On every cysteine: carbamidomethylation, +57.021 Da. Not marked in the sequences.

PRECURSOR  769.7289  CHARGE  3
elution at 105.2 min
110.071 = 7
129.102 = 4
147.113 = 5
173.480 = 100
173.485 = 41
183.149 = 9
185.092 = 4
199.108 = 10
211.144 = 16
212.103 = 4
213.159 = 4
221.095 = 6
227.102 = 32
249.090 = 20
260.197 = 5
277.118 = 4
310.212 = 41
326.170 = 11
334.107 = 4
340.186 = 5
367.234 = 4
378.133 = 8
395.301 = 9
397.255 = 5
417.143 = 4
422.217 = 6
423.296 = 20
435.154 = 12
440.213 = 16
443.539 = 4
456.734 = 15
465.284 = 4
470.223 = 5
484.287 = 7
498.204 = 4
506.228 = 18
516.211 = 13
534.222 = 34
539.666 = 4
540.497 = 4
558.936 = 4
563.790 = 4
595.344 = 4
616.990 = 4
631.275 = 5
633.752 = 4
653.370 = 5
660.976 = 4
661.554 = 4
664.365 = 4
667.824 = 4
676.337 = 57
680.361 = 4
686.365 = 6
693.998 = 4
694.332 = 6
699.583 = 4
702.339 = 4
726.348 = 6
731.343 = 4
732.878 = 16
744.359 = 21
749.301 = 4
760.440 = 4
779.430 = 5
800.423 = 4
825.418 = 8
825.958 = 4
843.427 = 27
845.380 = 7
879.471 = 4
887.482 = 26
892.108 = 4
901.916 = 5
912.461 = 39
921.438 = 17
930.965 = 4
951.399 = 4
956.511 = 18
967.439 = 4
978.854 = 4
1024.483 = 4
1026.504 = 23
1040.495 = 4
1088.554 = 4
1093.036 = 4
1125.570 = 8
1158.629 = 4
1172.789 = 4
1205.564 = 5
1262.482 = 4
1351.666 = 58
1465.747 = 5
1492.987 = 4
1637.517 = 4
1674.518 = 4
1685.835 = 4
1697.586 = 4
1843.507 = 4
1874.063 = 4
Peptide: M(+15.99)TEGVPLVIPEVNPEAMSHIK [very strong]
Mods: oxidation on M1 | Molecular formula: C101H167N25O32S2 | Theoretical neutral mass: 2306.1650 Da | Protein: aspartate-semialdehyde dehydrogenase (CHLRE_09g389689v5, A8J173) | Position in protein: 131-151
Identified fragments:
y12: 1351.666
y12 2+: 676.337
VPL internal: 310.212
y8: 912.461
b5: 534.222
PE internal: 227.102
b8: 843.427
y16 2+: 887.482
y9: 1026.504
b7: 744.359
b2: 249.090
PLVI internal: 423.296
b9: 956.511
a5: 506.228
y13 2+: 732.878
PL internal: 211.144
PEVN internal: 440.213
y8 2+: 456.734
b5-H2O: 516.211
b4: 435.154
PEV internal: 326.170
PE-CO internal: 199.108
PL-CO internal: 183.149
b8-H2O: 825.418
b3: 378.133
y10: 1125.570
imm(H): 110.071
y4: 484.287
y6: 686.365
a2: 221.095
b7-H2O: 726.348
y2: 260.197
b8-CH4SO: 779.430
b6: 631.275
IPE internal: 340.186
b5-CH4SO: 470.223
y1: 147.113
y3: 397.255
b7-CH4SO: 680.361
y12-NH3 2+: 667.824
y1-H2O: 129.102
b2-CH4SO: 185.092
GVPL internal: 367.234
LV internal: 213.159
b4-H2O: 417.143
NP internal: 212.103

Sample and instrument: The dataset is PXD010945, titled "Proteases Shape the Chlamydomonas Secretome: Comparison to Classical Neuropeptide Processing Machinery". This sample is of Chlamydomonas reinhardtii origin. Experimental condition: material: soluble secretome of mating gametes; extract: SDS-PAGE gel slice, tryptic digest. Protein cleavage by trypsin. These are HCD spectra acquired on Orbitrap Fusion.